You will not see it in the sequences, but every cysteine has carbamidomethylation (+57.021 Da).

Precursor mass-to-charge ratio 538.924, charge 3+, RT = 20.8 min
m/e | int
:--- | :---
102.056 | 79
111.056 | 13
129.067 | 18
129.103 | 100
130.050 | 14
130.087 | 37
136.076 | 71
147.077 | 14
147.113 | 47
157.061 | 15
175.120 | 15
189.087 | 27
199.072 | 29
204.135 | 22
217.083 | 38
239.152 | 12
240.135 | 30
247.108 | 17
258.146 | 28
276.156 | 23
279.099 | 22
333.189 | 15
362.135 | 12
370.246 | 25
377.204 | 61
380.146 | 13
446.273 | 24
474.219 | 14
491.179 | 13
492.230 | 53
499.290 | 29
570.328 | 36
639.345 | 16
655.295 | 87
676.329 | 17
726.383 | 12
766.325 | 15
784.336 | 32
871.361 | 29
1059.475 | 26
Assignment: KQIEASSSEYDTEK
Est. probability: 99%
Alternatives: none in contention
Mods: none | Theoretical neutral mass: 1613.7421 Da | Intensity explained: 79% | Bond coverage: 9 of 13 | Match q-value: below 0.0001 | Observed mass: 1613.750 Da | Order not shown by the fragments: K1-I3
Fragment annotation: 147.113 (y1) | 276.156 (y2) | 377.204 (y3) | 492.230 (y4) | 655.295 (y5) | 784.336 (y6) | 370.246 (b3) | 499.290 (b4) | 570.328 (b5) | 129.103 (y1-18) | 130.087 (y1-17) | 258.146 (y2-18) | 474.219 (y4-18) | 766.325 (y6-18) | 239.152 (b2-18) | 240.135 (b2-17) | 639.345 (b6-18) | 726.383 (b7-18) | 189.087 (SE-28 internal) | 199.072 (SE-18 internal) | 217.083 (SE internal) | 279.099 (YD internal) | 362.135 (SEY-18 internal) | 380.146 (SEY internal) | 102.056 (immonium E) | 136.076 (immonium Y)

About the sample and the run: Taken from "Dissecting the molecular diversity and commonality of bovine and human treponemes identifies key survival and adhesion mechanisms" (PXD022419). Recorded for this sample: material: cell pellet. The sample was digested using trypsin. Tandem mass spectra were obtained on Q Exactive.